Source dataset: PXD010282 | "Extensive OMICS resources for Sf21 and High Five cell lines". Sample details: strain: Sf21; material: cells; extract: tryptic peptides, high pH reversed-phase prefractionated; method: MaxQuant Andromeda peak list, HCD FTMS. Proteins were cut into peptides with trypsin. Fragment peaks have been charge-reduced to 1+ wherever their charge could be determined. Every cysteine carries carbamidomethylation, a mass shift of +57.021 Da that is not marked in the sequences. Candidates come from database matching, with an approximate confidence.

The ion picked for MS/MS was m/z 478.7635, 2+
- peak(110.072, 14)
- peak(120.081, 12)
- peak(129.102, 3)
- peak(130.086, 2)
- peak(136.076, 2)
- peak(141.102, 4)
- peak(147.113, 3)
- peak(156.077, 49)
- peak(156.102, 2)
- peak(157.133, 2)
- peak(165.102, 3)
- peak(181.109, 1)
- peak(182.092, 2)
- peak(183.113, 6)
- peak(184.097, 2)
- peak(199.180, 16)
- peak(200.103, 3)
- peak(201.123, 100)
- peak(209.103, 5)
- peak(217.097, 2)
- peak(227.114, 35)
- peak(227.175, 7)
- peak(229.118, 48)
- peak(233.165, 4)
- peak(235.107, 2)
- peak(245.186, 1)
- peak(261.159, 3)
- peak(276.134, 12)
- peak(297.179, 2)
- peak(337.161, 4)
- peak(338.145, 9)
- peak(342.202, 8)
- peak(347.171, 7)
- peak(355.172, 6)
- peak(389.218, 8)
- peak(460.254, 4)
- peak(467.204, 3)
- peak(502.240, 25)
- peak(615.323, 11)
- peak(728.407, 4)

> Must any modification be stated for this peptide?
No, none.

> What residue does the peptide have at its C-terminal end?
That is histidine (H).

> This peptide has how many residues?
Number of residues: 8.

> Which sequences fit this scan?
{"DLLIFQAH": "high"}

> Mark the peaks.
110.072,imm H
120.081,imm F
156.077,y1
199.180,int. LL-CO
200.103,int. QA
201.123,a2
209.103,y2-H2O
227.114,y2
227.175,int. LL
229.118,b2
233.165,int. IF-CO
261.159,int. IF
276.134,int. FQ
337.161,y3-H2O
338.145,y3-NH3
342.202,b3
347.171,int. FQA
355.172,y3
389.218,int. IFQ
460.254,int. IFQA
502.240,y4
615.323,y5
728.407,y6

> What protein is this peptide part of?
palmitoyl-protein hydrolase (LOC118272632, A0A2H1X153, Spodoptera frugiperda), residues 155 to 162.